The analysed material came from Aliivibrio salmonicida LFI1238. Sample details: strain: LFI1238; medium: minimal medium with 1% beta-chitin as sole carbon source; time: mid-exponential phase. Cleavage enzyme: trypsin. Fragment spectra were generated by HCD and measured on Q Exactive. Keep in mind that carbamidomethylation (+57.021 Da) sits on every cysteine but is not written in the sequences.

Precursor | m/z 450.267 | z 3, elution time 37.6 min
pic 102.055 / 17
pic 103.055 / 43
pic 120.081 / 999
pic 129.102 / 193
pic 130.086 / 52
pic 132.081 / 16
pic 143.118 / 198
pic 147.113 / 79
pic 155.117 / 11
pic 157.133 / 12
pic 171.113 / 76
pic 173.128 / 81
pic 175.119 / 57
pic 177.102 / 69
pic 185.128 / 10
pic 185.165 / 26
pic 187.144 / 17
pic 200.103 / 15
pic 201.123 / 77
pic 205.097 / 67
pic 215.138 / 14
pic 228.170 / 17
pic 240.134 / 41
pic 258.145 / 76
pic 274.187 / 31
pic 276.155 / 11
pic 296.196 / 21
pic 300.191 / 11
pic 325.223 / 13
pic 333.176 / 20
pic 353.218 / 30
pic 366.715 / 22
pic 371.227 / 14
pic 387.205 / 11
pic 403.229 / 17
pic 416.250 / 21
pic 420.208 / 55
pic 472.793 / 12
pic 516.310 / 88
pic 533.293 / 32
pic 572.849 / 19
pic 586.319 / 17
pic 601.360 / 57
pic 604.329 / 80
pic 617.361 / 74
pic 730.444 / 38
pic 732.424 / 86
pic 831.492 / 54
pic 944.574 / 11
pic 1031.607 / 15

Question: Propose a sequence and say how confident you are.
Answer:
#1 FGLSLVKALSGEK, probability 99%

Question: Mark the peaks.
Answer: 147.113: y1 | 276.155: y2 | 333.176: y3 | 420.208: y4 | 533.293: y5 | 604.329: y6 | 732.424: y7 | 366.715: y7++ | 831.492: y8 | 416.250: y8++ | 944.574: y9 | 472.793: y9++ | 1031.607: y10 | 516.310: y10++ | 572.849: y11++ | 601.360: y12++ | 205.097: b2 | 617.361: b6 | 129.102: y1-H2O | 130.086: y1-NH3 | 258.145: y2-H2O | 586.319: y6-H2O | 387.205: b4-H2O | 177.102: a2 | 143.118: int GL-CO | 157.133: int AL-CO | 171.113: int GL | 173.128: int LS-CO | 185.128: int AL | 201.123: int LS | 228.170: int VK | 300.191: int SLV | 371.227: int GLSL | 102.055: Imm-E | 120.081: Imm-F

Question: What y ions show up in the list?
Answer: y1, y2, y3, y4, y5, y6, y7, y8, y9, y10, y11 and y12.